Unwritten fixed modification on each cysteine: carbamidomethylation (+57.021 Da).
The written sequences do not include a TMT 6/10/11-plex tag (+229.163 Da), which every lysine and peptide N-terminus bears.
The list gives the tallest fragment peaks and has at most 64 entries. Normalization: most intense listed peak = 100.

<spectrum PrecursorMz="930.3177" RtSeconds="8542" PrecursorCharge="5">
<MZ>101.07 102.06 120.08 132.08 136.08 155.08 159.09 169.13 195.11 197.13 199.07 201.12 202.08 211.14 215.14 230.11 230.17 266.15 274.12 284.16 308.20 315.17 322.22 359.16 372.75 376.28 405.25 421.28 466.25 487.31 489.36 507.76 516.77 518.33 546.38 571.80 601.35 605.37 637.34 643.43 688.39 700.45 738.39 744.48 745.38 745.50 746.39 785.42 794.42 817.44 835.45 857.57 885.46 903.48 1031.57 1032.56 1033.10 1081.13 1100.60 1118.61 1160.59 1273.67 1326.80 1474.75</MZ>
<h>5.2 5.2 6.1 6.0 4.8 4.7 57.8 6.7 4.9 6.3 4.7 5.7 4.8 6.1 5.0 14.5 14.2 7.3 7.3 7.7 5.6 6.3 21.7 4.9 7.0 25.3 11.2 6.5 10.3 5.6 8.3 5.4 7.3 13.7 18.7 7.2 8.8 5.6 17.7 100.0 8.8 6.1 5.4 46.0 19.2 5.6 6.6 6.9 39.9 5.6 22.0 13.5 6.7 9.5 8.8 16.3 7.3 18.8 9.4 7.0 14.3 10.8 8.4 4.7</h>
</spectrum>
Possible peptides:
#1 SGLNSGWTQLSNLLEVTGAESLPPPLLSTEPVSWITPGLK [good, 90%]
Formula: C206[13C]8H342N48[15N]2O64
Calculated mass: 4646.5253 Da
Intensity explained: 67%
Backbone bonds with an ion: 13 of 39
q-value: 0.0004
From protein: Alpha-1-B glycoprotein (A1BG, A0A8I3MIF9)
Species: Canis lupus
Neutral mass: 4646.552 Da
Stretches of unproven order: S1-L3, S5-Q9, S11-N12, L13-L22, P23-E30, P31-W34
Explained peaks: 101.07 -> imm. Q, 102.06 -> imm. E, 155.08 -> internal PG, 159.09 -> imm. W, 169.13 -> internal PV-CO, 195.11 -> internal PP, 197.13 -> internal PV, 201.12 -> internal LS, 202.08 -> internal NS, 211.14 -> internal LP, 215.14 -> internal IT, 230.11 -> internal TQ, 230.17 -> tag ion, 266.15 -> internal PVS-H2O, 274.12 -> internal SW, 284.16 -> internal PVS, 308.20 -> internal LPP, 315.17 -> internal LNS, 322.22 -> y4++, 359.16 -> internal TGAE, 372.75 -> y5++, 376.28 -> y1, 405.25 -> internal LPPP, 421.28 -> internal PPLL, 487.31 -> b3, 489.36 -> y2, 518.33 -> internal PPPLL, 546.38 -> y3, 601.35 -> b4, 605.37 -> internal PPPLLS, 643.43 -> y4, 744.48 -> y5, 857.57 -> y6, 1081.13 -> y18++, 1160.59 -> b9, 1273.67 -> b10, 1326.80 -> y10, 1474.75 -> b12

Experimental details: The specimen is from Canis lupus familiaris. Enzymatic digestion was performed using trypsin. Instrument = Q Exactive Plus.